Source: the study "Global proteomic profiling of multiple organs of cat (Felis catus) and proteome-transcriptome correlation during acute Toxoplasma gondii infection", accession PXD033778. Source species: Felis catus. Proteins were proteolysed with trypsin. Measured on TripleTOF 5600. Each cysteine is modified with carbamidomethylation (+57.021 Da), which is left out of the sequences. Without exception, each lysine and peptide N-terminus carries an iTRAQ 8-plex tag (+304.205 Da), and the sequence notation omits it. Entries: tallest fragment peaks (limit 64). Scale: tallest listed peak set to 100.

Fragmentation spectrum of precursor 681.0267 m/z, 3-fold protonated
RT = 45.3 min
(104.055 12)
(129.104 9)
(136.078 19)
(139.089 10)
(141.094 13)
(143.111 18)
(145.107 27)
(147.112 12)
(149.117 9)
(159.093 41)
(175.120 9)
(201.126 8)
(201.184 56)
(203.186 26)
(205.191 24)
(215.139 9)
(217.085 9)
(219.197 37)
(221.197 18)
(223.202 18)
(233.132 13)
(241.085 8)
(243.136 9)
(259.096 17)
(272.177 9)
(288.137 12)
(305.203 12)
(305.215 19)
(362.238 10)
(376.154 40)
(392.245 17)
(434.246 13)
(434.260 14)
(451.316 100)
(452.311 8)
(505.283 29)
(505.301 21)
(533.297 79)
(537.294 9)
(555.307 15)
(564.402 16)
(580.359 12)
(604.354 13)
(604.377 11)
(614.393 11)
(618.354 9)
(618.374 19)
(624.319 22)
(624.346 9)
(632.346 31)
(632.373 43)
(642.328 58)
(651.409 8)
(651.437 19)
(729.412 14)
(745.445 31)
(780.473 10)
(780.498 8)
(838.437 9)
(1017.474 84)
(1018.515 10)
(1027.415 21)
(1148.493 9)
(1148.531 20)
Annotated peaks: {"y(1) +K": 451.316, "y(2) +I": 564.402, "y(3) +S": 651.437, "y(4) +E": 780.473, "b(1) +S": 392.245, "b(2) +Y": 555.307, "b(3) +S": 642.328, "b(6) +PYD": 1017.474, "b(7) +M": 1148.531, "b(2)-H2O": 537.294, "b(3)-H2O": 624.319, "M immonium": 104.055, "Y immonium": 136.078}
Sequences that fit:
* SYSPYDMLESIK: very high
Elemental formula: C78[13C]14H145N19[15N]2O28S
Calculated monoisotopic mass: 2040.0699 Da
Precursor error: -5.7 ppm
Intensity explained: 30%
Cleavages seen: 9 of 11
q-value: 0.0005
From protein: Annexin (ANXA2, A0ABI8A2I2)
Residues: 262-273
Protein's organism: Felis catus